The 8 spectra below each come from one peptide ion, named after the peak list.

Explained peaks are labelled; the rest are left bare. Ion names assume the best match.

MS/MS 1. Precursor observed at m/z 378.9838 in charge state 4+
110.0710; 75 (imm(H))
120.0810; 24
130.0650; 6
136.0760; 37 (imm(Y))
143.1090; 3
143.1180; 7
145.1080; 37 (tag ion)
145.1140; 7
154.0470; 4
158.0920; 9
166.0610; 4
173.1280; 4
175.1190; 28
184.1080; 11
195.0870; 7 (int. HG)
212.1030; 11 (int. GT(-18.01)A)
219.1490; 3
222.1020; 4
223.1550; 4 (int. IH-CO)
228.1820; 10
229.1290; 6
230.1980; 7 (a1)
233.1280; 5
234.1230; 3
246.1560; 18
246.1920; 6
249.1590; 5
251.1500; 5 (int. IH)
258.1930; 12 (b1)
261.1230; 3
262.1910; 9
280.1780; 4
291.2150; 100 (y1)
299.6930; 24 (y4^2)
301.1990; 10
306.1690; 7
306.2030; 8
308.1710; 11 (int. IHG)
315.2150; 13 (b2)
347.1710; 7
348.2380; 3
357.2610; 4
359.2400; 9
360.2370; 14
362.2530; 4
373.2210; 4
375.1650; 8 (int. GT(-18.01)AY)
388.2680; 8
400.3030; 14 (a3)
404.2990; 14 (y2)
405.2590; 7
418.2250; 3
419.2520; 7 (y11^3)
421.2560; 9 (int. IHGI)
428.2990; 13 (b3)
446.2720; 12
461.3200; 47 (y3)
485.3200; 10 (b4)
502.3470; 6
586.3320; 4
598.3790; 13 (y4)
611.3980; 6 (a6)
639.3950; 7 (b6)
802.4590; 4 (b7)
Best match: (+144.10)-LGLGT(-18.01)AYIHGIK(+144.10) [85%]
Explained intensity: 63%
From protein: Dolichol-phosphate mannosyltransferase subunit 1 (Dpm1, O70152)
Position in protein: 96-107
Precursor neutral mass: 1511.906 Da

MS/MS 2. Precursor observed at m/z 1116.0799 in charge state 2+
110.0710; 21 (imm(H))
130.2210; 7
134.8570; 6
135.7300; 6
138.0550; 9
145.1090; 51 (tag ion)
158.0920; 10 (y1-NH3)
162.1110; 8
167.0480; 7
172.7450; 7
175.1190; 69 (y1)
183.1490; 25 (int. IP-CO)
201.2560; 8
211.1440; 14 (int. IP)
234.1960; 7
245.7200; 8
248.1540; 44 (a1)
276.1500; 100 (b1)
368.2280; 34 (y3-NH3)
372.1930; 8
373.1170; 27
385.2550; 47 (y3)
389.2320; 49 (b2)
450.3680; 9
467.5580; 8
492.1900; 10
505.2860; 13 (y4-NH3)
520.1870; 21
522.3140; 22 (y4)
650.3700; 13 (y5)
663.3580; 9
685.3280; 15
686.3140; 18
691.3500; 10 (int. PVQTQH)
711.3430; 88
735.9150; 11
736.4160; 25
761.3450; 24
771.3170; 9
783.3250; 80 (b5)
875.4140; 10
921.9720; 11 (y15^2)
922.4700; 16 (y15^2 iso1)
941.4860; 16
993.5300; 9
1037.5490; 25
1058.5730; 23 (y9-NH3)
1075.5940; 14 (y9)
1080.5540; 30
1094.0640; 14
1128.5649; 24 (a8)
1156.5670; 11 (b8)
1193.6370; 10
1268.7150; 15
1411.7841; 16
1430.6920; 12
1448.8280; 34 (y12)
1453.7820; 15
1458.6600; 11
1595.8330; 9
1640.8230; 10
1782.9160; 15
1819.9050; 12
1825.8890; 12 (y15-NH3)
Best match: (+144.10)-MIPC(+57.02)DFLIPVQTQHPIR with a sodium ion in place of a proton (+21.982 Da) (unlocalised) [90%]
Precursor neutral mass: 2230.145 Da

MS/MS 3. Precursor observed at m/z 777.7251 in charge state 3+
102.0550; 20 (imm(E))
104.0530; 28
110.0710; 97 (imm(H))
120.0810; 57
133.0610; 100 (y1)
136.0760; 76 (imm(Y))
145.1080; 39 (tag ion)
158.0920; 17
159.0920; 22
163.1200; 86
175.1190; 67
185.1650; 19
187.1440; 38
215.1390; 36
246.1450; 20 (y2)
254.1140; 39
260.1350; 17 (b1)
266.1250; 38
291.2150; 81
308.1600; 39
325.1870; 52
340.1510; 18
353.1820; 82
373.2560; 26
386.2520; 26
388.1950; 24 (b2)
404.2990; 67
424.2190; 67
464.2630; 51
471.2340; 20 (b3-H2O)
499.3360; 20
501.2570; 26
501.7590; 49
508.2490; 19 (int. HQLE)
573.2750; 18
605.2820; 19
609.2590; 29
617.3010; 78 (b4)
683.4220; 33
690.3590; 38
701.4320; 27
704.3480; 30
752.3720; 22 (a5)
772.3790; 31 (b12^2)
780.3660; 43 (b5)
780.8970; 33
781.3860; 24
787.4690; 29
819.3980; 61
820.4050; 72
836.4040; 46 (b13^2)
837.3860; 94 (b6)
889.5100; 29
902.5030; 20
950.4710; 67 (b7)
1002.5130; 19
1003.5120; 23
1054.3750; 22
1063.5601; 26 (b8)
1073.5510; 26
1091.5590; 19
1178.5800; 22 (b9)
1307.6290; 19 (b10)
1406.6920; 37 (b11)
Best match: (+144.10)-DQTQYGLIDEVHQLEATIN [99%]
Explained intensity: 36%
From protein: Tektin-2 (Tekt2, Q922G7)
Position in protein: 332-350
Precursor neutral mass: 2330.153 Da
Peptide ends: one end was not made by the enzyme

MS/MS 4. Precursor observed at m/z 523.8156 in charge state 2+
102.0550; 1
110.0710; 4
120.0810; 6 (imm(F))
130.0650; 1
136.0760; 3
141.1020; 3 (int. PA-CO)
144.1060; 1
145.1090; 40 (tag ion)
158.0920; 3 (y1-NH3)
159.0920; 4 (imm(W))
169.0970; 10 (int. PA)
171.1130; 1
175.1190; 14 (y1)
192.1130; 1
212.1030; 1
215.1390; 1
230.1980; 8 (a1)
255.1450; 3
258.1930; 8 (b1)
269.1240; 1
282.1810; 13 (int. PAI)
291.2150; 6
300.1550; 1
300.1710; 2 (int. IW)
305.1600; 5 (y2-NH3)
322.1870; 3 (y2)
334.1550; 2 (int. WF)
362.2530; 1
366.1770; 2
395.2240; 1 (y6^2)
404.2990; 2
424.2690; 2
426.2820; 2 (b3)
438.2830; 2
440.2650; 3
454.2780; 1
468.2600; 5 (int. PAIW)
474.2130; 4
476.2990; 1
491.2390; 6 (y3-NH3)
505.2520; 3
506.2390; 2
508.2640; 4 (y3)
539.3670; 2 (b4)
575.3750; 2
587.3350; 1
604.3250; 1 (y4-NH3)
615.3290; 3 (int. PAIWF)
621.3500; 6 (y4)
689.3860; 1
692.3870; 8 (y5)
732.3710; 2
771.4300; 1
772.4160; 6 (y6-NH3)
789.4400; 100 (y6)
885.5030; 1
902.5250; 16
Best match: (+144.10)-IPAIWFR [99%]
Explained intensity: 78%
From protein: Endoplasmic reticulum-Golgi intermediate compartment protein 1 (Ergic1, Q9DC16)
Position in protein: 226-232
Precursor neutral mass: 1045.617 Da
Peptide ends: one end was not made by the enzyme

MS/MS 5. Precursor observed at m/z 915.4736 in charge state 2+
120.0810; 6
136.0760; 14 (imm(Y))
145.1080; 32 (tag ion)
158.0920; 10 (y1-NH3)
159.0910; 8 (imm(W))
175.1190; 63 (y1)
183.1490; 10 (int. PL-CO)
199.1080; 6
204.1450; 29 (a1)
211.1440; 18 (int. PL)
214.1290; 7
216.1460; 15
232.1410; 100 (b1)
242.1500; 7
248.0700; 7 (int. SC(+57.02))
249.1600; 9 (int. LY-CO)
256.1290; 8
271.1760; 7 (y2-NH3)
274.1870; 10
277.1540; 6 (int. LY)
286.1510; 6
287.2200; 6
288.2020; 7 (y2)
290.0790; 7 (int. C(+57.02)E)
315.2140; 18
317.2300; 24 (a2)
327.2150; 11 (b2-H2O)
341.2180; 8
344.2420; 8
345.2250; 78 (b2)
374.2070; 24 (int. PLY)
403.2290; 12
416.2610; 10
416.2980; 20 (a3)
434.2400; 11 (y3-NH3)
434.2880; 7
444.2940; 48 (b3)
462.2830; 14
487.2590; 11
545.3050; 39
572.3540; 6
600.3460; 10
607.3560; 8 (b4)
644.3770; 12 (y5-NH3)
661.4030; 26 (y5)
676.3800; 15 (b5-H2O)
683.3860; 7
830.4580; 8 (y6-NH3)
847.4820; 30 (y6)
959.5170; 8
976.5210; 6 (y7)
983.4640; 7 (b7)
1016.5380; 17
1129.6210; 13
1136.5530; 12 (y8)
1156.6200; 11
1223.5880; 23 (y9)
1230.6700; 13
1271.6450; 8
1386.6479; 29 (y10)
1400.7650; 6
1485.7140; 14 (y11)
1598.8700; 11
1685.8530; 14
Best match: (+144.10)-SIVYSC(+57.02)EWPLYLR [99%]
Explained intensity: 69%
From protein: Alpha-galactosidase A (Gla, P51569)
Position in protein: 197-209
Precursor neutral mass: 1828.933 Da

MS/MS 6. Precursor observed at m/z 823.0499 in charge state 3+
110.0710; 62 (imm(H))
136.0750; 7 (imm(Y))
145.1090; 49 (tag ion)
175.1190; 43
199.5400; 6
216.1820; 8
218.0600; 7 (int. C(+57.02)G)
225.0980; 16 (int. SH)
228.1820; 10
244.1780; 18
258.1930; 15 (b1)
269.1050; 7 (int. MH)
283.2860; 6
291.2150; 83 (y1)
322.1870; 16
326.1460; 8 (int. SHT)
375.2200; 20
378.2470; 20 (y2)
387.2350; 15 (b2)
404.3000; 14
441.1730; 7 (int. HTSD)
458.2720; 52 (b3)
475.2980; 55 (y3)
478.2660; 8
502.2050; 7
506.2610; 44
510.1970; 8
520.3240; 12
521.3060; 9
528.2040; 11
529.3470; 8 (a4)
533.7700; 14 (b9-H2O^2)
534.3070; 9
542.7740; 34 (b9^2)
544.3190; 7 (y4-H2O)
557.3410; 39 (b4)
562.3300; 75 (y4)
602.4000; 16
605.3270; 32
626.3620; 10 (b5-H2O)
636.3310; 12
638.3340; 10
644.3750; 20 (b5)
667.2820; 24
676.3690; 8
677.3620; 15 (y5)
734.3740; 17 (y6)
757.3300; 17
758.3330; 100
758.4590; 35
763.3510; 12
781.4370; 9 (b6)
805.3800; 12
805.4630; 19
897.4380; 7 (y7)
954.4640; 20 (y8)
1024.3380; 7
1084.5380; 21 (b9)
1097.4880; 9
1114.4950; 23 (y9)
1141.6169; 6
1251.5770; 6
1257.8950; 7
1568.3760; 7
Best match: (+144.10)-LEAVSHTSDMHC(+57.02)GYGDSPSK(+144.10) via the M+1 peak [99%]
Explained intensity: 55%
From protein: Adenylyl cyclase-associated protein 1 (Cap1, P40124)
Position in protein: 18-37
Precursor neutral mass: 2466.128 Da (M+1 peak)

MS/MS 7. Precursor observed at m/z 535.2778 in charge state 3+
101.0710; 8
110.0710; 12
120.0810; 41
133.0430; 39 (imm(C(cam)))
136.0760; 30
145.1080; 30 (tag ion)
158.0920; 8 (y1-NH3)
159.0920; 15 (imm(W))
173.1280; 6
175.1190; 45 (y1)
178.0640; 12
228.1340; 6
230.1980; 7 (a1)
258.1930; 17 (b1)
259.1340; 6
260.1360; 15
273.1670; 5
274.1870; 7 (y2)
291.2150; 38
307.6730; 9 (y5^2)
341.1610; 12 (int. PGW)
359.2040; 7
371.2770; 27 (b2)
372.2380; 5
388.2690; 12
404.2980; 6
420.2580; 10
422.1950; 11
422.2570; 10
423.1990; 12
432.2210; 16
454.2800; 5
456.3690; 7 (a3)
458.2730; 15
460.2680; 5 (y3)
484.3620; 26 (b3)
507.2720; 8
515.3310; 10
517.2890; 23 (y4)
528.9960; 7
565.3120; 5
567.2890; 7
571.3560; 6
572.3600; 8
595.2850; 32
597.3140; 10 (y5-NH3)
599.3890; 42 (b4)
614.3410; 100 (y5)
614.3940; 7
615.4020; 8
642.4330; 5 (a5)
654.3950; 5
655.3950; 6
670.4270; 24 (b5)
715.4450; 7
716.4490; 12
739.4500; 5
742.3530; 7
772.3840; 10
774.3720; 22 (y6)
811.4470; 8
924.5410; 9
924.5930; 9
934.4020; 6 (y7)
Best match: (+144.10)-ILLN(+0.98)AC(+57.02)C(+57.02)PGWVR [99%]
Explained intensity: 51%
Precursor neutral mass: 1602.812 Da

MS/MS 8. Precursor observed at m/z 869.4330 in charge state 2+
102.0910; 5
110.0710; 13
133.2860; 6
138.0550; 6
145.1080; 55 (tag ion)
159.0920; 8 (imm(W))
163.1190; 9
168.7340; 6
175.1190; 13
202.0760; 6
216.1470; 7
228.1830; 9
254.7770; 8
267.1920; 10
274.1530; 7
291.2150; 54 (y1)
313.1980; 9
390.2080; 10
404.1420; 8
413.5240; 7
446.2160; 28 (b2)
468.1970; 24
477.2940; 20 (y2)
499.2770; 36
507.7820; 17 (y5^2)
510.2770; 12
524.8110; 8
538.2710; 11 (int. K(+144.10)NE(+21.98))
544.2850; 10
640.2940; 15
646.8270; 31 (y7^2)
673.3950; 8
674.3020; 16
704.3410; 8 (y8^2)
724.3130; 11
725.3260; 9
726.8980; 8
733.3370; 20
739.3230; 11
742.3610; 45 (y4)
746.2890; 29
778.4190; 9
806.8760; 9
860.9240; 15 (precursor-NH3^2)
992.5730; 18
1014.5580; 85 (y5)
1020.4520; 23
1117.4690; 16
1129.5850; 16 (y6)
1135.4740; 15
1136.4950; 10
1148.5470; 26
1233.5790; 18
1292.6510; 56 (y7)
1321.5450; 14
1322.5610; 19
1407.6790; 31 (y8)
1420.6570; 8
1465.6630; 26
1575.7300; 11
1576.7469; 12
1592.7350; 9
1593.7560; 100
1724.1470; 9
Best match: (+144.10)-WDYDK(+144.10)NEWK(+144.10), carrying a sodium ion in place of a proton (+21.982 Da) at an undetermined site [90%]
From protein: Cytochrome c oxidase subunit 4 isoform 1, mitochondrial (Cox4i1, P19783)
Position in protein: 160-168
Precursor neutral mass: 1736.851 Da

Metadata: Organism(s): Mus musculus. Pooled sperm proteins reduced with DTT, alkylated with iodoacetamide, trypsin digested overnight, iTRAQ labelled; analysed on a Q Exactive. Sample details: material: sperm; itraq mix: Cmtm4 knockout and wild type. The peptides result from digestion with trypsin. The mass spectrometer was Q Exactive.